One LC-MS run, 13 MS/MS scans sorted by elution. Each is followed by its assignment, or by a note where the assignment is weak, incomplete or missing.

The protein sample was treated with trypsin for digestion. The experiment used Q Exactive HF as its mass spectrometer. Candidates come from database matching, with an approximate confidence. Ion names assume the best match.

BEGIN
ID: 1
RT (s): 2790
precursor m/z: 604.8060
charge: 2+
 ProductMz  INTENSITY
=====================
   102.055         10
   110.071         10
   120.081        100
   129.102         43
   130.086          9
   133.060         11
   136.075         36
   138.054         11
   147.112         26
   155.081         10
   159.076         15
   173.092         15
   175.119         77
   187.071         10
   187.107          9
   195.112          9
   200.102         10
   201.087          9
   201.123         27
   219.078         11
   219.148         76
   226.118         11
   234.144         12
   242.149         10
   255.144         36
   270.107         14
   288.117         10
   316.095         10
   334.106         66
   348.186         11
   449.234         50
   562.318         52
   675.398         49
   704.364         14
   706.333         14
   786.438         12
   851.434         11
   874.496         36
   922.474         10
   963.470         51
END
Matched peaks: 147.112 y1, 234.144 y2, 348.186 y3, 449.234 y4, 562.318 y5, 675.398 y6, 874.496 y8, 187.071 b2, 334.106 b3, 129.102 y1-18, 130.086 y1-17, 786.438 y7-17, 270.107 b3-64, 316.095 b3-18, 159.076 a2
Best candidate: DAM[+15.9949]AQILTNSK with an M+1 precursor (0.99)
Chemical formula: C49H86N14O19S
Calculated mass: 1206.5914 Da
Intensity explained: 41%
Backbone bonds with an ion: 8 of 10
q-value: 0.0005
Residues whose order the peaks leave open: D1-A2, A4-Q5

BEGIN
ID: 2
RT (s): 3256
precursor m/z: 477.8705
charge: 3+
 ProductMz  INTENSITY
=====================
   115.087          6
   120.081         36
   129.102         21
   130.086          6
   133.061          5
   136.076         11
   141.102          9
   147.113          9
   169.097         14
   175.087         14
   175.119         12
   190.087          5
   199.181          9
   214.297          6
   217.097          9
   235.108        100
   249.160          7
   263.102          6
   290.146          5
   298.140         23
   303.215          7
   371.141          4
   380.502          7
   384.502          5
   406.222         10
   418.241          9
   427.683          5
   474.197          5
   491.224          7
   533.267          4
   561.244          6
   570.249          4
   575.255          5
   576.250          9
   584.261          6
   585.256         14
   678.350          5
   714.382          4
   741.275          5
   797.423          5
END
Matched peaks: 147.113 y1, 303.215 y2, 418.241 y3, 533.267 y4, 585.256 y10^2, 263.102 b2, 129.102 y1-18, 130.086 y1-17, 741.275 y6-18, 371.141 y6-18^2, 427.683 y7-18^2, 576.250 y10-18^2, 235.108 a2, 141.102 int PA-28, 169.097 int PA, 298.140 int PAE, 120.081 imm F
Best candidate: DFPAEISDDDRK and an aluminium ion in place of three protons (+23.958 Da), position not fixed by the fragments (0.40)

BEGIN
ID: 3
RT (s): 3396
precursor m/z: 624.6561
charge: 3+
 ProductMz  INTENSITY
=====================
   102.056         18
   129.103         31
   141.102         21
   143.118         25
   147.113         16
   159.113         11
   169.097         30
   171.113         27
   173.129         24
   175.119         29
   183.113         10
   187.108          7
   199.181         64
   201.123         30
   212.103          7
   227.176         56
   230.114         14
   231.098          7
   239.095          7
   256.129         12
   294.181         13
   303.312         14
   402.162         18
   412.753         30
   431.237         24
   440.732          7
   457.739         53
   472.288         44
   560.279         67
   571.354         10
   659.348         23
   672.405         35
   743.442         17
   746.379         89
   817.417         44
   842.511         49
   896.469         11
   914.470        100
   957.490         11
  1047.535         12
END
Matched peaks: 175.119 y1, 431.237 y3, 560.279 y4, 659.348 y5, 746.379 y6, 817.417 y7, 914.470 y8, 457.739 y8^2, 227.176 b2, 957.490 b9, 199.181 a2, 141.102 int PA-28, 159.113 int SV-28, 169.097 int PA, 173.129 int VT-28, 183.113 int VT-18, 187.108 int SV, 201.123 int VT, 212.103 int TQ-18, 230.114 int TQ, 231.098 int TE, 256.129 int PAS, 402.162 int TQGD, 102.056 imm E
Best candidate: IIVTQGDTEPASVEQQR with an M+1 precursor (0.99)
Chemical formula: C78H131N23O30
Calculated mass: 1869.9432 Da
Intensity explained: 69%
Backbone bonds with an ion: 8 of 16
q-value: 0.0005
Residues whose order the peaks leave open: V3-E9

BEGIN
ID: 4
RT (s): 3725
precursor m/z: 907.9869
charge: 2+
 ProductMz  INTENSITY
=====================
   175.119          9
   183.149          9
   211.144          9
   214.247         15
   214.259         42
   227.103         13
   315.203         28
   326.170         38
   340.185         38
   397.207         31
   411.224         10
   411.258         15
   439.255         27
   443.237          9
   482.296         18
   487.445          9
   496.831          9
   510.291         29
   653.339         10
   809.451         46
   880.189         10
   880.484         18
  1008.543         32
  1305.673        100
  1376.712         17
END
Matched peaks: 315.203 y3, 809.451 y9, 880.484 y10, 1008.543 y12, 1305.673 y15, 653.339 y15^2, 1376.712 y16, 211.144 b2, 340.185 b3, 439.255 b4, 510.291 b5, 183.149 a2, 411.258 a4, 482.296 a5, 227.103 int PE, 326.170 int PEV, 397.207 int PEVA
Best candidate: LPEVAPAEGAAP[+15.9949]APAAAPAK (0.20); else LPEVAPAEGAAPAP[+15.9949]AAAPAK (0.20)
The doubt is over which residue is modified.

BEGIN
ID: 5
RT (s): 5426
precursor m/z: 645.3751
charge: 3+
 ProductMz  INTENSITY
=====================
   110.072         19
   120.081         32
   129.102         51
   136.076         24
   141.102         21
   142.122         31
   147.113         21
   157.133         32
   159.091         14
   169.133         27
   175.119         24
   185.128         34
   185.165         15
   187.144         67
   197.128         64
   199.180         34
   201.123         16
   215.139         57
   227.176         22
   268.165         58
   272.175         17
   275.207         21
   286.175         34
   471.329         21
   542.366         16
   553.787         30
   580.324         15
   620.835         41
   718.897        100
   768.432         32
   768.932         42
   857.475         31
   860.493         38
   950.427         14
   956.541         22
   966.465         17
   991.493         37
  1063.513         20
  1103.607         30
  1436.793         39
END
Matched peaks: 147.113 y1, 275.207 y2, 471.329 y4, 542.366 y5, 857.475 y8, 956.541 y9, 1103.607 y10, 620.835 y11^2, 1436.793 y13, 718.897 y13^2, 768.432 y14^2, 860.493 y16^2, 215.139 b2, 286.175 b3, 129.102 y1-18, 197.128 b2-18, 268.165 b3-18, 187.144 a2, 157.133 int AI-28, 185.128 int AI, 580.324 int PVHFV, 110.072 imm H, 120.081 imm F, 768.932 y14^2 M+1
Best candidate: LTAIVPVHFVGED[+14.0157]APVKK (0.55); else LTAIVPVHFVGE[+14.0157]DAPVKK (0.30)
The doubt is over which residue is modified.

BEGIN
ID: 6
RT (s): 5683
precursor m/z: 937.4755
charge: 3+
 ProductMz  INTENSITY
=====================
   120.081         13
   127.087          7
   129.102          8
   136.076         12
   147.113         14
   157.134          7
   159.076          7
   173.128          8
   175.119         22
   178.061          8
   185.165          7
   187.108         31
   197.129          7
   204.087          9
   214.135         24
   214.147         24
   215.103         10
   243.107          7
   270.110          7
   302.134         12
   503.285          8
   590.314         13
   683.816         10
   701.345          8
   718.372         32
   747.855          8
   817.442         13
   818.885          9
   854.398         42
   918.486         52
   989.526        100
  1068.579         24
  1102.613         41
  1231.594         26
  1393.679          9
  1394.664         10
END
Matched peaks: 147.113 y1, 503.285 y5, 590.314 y6, 718.372 y7, 817.442 y8, 918.486 y9, 989.526 y10, 1102.613 y11, 215.103 b2, 302.134 b3, 1231.594 b11, 1394.664 b12, 818.885 b15^2, 854.398 b16^2, 129.102 y1-18, 701.345 y7-17, 187.108 a2, 159.076 int SA, 243.107 int AGN, 120.081 imm F, 136.076 imm Y
Best candidate: VDSADTFERPIYAGNAIATVQSADAVK with an M+1 precursor (0.99)
Chemical formula: C122H193N33O43
Calculated mass: 2808.3930 Da
Intensity explained: 72%
Backbone bonds with an ion: 13 of 26
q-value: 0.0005
Residues whose order the peaks leave open: V1-D2, A4-I11, A13-N15, A23-V26

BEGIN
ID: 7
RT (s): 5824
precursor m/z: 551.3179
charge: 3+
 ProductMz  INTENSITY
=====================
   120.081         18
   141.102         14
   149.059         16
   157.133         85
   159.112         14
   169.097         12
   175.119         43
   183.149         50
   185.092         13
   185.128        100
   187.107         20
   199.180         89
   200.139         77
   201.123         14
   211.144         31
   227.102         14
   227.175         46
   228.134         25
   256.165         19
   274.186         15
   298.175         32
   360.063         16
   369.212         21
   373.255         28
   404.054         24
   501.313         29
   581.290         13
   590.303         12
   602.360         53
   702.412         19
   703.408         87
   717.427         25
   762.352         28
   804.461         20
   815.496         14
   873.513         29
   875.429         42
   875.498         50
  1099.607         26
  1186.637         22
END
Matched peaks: nothing assigned
Best candidate: unknown

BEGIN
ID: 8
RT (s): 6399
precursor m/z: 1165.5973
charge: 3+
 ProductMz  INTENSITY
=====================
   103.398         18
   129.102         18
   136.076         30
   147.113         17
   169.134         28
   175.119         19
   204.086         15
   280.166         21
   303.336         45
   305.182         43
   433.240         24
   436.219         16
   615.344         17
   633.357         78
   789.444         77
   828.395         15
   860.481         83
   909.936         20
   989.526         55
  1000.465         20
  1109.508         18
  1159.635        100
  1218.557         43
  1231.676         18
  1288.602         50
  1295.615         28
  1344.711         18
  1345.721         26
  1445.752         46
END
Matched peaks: 147.113 y1, 305.182 y3, 433.240 y4, 633.357 y6, 789.444 y8, 860.481 y9, 989.526 y10, 1159.635 y12, 1344.711 y14, 1445.752 y15, 1288.602 b14, 129.102 y1-18, 615.344 y6-18, 1000.465 b11-18, 136.076 imm Y, 1345.721 y14 M+1
Best candidate: IGAN[+0.9840]GSVDTTTAQAPVTSYVLTNAGLEAGVSLQGTK with an M+2 precursor (0.90)
Chemical formula: C149H246N40O56
Calculated mass: 3491.7631 Da
Intensity explained: 70%
Backbone bonds with an ion: 11 of 35
Residues whose order the peaks leave open: I1-A14, P15-L21, N23-A24, G25-L26, G29-V30, S31-L32, G34-T35

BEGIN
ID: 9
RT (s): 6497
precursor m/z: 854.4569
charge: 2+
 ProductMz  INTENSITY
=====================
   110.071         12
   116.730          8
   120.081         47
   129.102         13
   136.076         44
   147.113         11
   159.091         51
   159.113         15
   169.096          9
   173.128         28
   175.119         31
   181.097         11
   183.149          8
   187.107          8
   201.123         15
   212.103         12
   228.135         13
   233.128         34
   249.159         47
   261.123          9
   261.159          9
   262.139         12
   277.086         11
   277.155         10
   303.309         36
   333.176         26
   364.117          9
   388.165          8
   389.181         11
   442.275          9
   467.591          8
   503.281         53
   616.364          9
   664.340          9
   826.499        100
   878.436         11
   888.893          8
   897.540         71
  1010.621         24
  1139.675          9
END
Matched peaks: 147.113 y1, 262.139 y2, 333.176 y3, 503.281 y5, 616.364 y6, 826.499 y8, 897.540 y9, 1010.621 y10, 1139.675 y11, 277.155 b2, 129.102 y1-18, 249.159 a2, 169.096 int AP, 277.086 int M[+15.9949]E, 364.117 int SM[+15.9949]E, 136.076 imm Y
Best candidate: LYGSM[+15.9949]ELAPLIGLADK with an M+1 precursor (0.99)
Chemical formula: C77H127N17O24S
Calculated mass: 1705.8961 Da
Intensity explained: 53%
Backbone bonds with an ion: 10 of 15
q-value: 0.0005
Residues whose order the peaks leave open: L1-Y2, G3-M5, P9-L10, G12-L13

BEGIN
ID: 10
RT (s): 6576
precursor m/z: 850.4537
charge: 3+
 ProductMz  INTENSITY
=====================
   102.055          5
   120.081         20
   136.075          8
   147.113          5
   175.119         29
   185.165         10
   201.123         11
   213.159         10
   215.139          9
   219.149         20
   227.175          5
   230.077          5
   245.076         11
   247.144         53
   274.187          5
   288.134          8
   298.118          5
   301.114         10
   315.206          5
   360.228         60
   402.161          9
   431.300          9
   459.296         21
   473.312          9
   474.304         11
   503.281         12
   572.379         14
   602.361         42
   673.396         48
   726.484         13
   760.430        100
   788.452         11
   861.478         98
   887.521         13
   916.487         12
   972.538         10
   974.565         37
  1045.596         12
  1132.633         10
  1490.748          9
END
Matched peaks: 175.119 y1, 274.187 y2, 474.304 y4, 602.361 y6, 673.396 y7, 760.430 y8, 861.478 y9, 974.565 y10, 1045.596 y11, 1132.633 y12, 1490.748 y16, 247.144 b2, 360.228 b3, 459.296 b4, 572.379 b5, 788.452 b7, 887.521 b8, 219.149 a2, 431.300 a4, 185.165 int IV-28, 201.123 int VT, 213.159 int IV, 215.139 int LT, 230.077 int GGN[+0.9840], 245.076 int N[+0.9840]E, 301.114 int AGGN[+0.9840], 473.312 int FIVL, 102.055 imm E, 120.081 imm F
Best candidate: VFIVLTDVTAGGN[+0.9840]ESAITSAGASLVR (0.90)
Chemical formula: C111H185N29O39
Calculated mass: 2548.3384 Da
Mass error: +0.3 ppm
Intensity explained: 88%
Backbone bonds with an ion: 17 of 25
Protein match: Hemicentin-1 (HMCN1, A0A2B4SKM3)
Position in protein: 745-770
Residues whose order the peaks leave open: V1-F2, T6-D7, T9-A10, G11-E14, G21-A22, S23-L24

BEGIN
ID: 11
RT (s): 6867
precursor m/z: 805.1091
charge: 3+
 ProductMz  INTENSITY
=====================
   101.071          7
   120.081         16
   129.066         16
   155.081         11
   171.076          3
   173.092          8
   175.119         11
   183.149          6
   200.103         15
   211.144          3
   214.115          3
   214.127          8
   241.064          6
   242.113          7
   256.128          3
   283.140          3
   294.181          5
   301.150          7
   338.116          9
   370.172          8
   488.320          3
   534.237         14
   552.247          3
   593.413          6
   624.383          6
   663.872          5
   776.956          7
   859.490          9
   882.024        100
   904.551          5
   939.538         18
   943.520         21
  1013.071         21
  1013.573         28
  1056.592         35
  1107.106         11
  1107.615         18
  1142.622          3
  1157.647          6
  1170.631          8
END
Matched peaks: 175.119 y1, 488.320 y4, 859.490 y7, 1170.631 y10, 663.872 y11^2, 776.956 y13^2, 882.024 y15^2, 939.538 y16^2, 1013.071 y17^2, 1056.592 y18^2, 1107.106 y19^2, 1142.622 y20^2, 129.066 b2, 200.103 b3, 301.150 b4, 283.140 b4-18, 370.172 b5-18, 101.071 a2, 155.081 int AT-18, 173.092 int AT, 183.149 int PI-28, 211.144 int PI, 593.413 int PILLR, 120.081 imm F, 1013.573 y17^2 M+1, 1107.615 y19^2 M+1
Best candidate: GAATSFDPILLRPVDELELTVR with an M+1 precursor (0.99)
Chemical formula: C108H178N28O34
Calculated mass: 2411.3060 Da
Intensity explained: 80%
Backbone bonds with an ion: 12 of 21
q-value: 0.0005
Residues whose order the peaks leave open: G1-A2, P8-I9, P13-D15, E16-E18, L19-V21

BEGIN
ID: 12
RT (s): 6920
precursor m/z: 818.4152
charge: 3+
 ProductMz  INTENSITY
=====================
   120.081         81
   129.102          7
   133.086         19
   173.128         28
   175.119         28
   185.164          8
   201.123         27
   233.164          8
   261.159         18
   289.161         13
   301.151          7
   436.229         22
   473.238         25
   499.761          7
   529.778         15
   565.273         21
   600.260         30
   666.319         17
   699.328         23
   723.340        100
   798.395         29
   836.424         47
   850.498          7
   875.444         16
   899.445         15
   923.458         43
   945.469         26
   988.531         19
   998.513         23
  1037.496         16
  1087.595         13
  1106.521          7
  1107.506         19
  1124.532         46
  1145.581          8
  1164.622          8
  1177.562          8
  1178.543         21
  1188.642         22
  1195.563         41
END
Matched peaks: 175.119 y1, 289.161 y2, 436.229 y3, 565.273 y4, 666.319 y5, 723.340 y6, 836.424 y7, 923.458 y8, 1037.496 y9, 1124.532 y10, 1195.563 y11, 201.123 b2, 899.445 b9, 998.513 b10, 1145.581 b11, 1106.521 y10-18, 1107.506 y10-17, 1177.562 y11-18, 1178.543 y11-17, 173.128 a2, 233.164 int FL-28, 261.159 int FL, 600.260 int PNSSN[+0.9840]V, 120.081 imm F
Best candidate: ISPNSSN[+0.9840]VVVFLASNSLGTEFNR (0.50); else ISPN[+0.9840]SSNVVVFLASNSLGTEFNR (0.45)
The doubt is over which residue is modified.
Protein match: Protocadherin Fat 4 (FAT4, A0A2B4T2G2)
Position in protein: 3866-3888

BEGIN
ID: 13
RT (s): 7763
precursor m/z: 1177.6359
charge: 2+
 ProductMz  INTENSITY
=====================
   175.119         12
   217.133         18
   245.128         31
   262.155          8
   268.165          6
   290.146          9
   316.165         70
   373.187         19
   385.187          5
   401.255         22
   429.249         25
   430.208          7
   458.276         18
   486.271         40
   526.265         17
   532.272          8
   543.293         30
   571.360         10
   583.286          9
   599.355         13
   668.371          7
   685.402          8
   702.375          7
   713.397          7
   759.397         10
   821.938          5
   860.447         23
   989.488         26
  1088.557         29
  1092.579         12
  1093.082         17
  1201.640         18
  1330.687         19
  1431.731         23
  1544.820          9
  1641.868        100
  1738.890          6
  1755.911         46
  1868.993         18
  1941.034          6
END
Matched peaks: 175.119 y1, 290.146 y2, 532.272 y4, 702.375 y6, 759.397 y7, 860.447 y8, 989.488 y9, 1088.557 y10, 1330.687 y12, 1431.731 y13, 1544.820 y14, 1641.868 y15, 1755.911 y16, 1868.993 y17, 1092.579 y20^2, 268.165 b3, 486.271 b5, 599.355 b6, 713.397 b7, 1738.890 y16-17, 458.276 a5, 571.360 a6, 685.402 a7, 217.133 int PF-28, 245.128 int PF, 316.165 int PFA, 429.249 int IPFA, 543.293 int PFAIN, 1093.082 y20^2 M+1
Best candidate: GIPFAINPLTE[+14.0157]VVETGGILEDR (0.30)